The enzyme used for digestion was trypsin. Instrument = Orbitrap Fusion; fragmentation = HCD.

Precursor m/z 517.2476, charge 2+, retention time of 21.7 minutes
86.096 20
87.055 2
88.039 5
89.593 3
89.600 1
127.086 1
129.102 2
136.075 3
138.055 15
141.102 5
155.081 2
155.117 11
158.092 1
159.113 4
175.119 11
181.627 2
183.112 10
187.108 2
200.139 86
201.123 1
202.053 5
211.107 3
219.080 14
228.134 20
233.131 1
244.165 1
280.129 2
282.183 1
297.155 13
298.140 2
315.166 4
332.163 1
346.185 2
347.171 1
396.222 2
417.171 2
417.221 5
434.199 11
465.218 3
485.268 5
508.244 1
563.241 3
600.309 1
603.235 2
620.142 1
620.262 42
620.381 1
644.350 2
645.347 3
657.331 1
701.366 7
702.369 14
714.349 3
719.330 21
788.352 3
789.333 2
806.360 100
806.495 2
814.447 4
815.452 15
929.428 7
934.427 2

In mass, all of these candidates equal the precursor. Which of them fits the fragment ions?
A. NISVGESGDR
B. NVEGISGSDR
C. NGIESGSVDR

NISVGESGDR, candidate A. The number of matched b and y ions is 8 for A, 4 for B and 1 for C.

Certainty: 99%
Explained peaks: 175.119: y1; 434.199: y4; 563.241: y5; 620.262: y6; 719.330: y7; 806.360: y8; 228.134: b2; 315.166: b3; 158.092: y1-NH3; 417.171: y4-NH3; 603.235: y6-NH3; 788.352: y8-H2O; 789.333: y8-NH3; 211.107: b2-NH3; 297.155: b3-H2O; 298.140: b3-NH3; 396.222: b4-H2O; 87.055: a1; 200.139: a2; 508.244: p-H2O++; 159.113: internal SV-CO; 183.112: internal IS-H2O; 187.108: internal SV; 201.123: internal IS; 86.096: imm. L/I; 88.039: imm. D